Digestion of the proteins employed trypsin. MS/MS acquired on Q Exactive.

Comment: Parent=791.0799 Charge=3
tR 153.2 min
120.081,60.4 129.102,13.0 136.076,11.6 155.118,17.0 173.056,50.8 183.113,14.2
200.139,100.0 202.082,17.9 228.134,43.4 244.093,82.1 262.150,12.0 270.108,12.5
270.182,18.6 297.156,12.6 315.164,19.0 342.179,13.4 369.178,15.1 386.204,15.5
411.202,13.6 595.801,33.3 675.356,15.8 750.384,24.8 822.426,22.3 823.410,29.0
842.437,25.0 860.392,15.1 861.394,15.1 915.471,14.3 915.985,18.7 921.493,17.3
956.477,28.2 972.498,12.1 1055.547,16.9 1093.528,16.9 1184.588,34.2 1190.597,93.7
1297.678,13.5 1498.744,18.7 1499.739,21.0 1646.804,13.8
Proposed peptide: NINSLALFSNIEVNPRPDETK - 99%
Formula: C103H167N29O35
Precursor error: -0.0 ppm
Cleavages seen: 10 of 20
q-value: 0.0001
Precursor neutral mass: 2370.218 Da
Order not shown by the fragments: N1-I2, S4-L5, A6-L7, S9-N10, P15-K21
Fragment assignments:
- imm(F), 120.081
- y(1)-H2O, 129.102
- a(2), 200.139
- b(2), 228.134
- int. INS-H2O, 297.156
- int. INS, 315.164
- b(3), 342.179
- int. NSLA, 386.204
- b(4)-H2O, 411.202
- y(14)²⁺, 823.410
- y(7), 842.437
- y(16)²⁺, 915.471
- y(8), 956.477
- y(9), 1055.547
- y(10), 1184.588
- y(11), 1297.678
- y(13), 1498.744
- y(13) isotope, 1499.739